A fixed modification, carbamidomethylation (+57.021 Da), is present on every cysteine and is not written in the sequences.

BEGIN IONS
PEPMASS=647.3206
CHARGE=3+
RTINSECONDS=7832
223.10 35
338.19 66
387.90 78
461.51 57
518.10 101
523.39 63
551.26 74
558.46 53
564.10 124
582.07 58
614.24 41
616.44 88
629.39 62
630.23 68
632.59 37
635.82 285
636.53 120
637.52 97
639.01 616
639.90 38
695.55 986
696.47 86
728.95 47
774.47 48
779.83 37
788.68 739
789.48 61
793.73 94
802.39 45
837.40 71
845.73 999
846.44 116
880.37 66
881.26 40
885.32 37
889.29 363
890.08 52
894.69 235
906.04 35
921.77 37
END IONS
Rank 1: YSNWLNQLFHGIEYR
Confidence in the match: near certain, 99%
Modified residues: none
Elemental formula: C91H126N24O24
Precursor mass error: +1.2 ppm
Source protein: Allophanate hydrolase subunit 2 (NWMN_0686, A0A0H3KF20)
Location: 313-327
Observed mass: 1938.940 Da
Peak identities:
* 223.10 = a2
* 338.19 = y2
* 387.90 = y6^2
* 461.51 = y7^2
* 518.10 = y8^2
* 551.26 = b4
* 564.10 = y13^3
* 582.07 = y9^2
* 639.01 = y10^2
* 695.55 = y11^2
* 774.47 = y6
* 788.68 = y12^2
* 793.73 = b13-NH3^2
* 845.73 = y13^2
* 889.29 = y14^2

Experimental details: Biological source: Staphylococcus aureus subsp. aureus str. Newman. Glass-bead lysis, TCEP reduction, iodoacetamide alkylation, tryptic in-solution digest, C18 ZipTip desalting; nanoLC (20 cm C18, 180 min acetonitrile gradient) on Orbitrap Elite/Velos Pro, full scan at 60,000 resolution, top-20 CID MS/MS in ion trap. Cleaved with trypsin. Fragmentation | CID. Low-resolution MS/MS; allow 0.5 m/z on fragment masses.